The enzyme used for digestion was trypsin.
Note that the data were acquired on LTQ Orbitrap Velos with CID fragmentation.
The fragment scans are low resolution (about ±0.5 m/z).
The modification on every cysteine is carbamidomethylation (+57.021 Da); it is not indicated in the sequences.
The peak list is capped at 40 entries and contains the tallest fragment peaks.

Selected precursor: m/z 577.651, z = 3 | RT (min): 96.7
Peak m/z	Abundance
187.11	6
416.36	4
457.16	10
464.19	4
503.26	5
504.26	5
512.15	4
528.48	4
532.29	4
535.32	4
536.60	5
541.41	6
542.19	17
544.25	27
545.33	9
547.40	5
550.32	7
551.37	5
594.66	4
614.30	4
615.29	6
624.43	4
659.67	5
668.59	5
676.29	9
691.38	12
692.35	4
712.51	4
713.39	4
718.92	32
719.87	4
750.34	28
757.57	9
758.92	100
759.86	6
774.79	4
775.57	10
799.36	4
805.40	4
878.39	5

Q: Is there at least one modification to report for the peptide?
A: Yes. Reportable: a SILAC label on K4 and a heavy SILAC label on R13.

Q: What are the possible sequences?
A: TISK(+4)LEYSNFSIR(+6)Y [0.99]

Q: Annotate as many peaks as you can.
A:
a2 187.11
y3 457.16
y8 2+ 528.48
y4 544.25
y4 isotope 545.33
b5 547.40
b6 676.29
y5 691.38
y5 isotope 692.35
y12-NH3 2+ or y12-H2O 2+ 750.34
y12 2+ 758.92
b13 2+ 775.57
y6 805.40

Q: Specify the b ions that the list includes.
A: b5, b6 and b13.

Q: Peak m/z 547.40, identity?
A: m/z 547.40: b5, the first 5 residues (TISKL), charge 1+.

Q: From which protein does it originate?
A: Acylphosphatase-2 (ACYP2, P14621), residues 86 to 99.

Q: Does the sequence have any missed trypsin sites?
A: None were missed.